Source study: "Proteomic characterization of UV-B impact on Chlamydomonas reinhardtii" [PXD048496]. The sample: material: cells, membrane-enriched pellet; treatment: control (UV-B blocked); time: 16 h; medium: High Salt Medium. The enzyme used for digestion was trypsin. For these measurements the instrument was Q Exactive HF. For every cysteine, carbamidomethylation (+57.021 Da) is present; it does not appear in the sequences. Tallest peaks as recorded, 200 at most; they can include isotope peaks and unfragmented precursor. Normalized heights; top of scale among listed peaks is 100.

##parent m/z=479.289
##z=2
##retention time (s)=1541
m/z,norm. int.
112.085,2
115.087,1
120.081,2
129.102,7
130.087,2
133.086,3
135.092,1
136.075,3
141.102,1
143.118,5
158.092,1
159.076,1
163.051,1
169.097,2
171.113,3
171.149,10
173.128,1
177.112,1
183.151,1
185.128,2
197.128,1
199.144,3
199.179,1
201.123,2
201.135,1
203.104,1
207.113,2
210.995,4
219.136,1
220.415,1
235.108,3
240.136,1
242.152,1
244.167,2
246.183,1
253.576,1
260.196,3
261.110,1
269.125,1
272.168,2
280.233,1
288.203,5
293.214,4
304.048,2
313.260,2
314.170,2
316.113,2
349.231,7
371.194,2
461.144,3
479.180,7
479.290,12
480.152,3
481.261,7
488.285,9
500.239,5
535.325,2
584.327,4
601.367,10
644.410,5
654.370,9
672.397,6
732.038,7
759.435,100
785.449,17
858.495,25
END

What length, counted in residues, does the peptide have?
The peptide is 9 residues long.

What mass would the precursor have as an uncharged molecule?
In daltons, 956.563, from (m/z − 1.00728) × 2.

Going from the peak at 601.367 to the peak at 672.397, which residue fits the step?
The interval measures 71.030 and matches alanine (A), residue mass 71.037.

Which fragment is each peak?
mz,ion
288.203,y2+ +LR
488.285,y4+ +AE
601.367,y5+ +I
672.397,y6+ +A
759.435,y7+ +S
199.144,b2+ +VV
158.092,y1-NH3+
171.149,a2+
479.290,precursor++
159.076,int SA
185.128,int AI
314.170,int IAE
112.085,R-NH3 immonium

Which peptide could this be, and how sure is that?
VVSAIAELR
Conf.: 99%

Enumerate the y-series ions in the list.
y2, y4, y5, y6 and y7.

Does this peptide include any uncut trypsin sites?
No missed sites.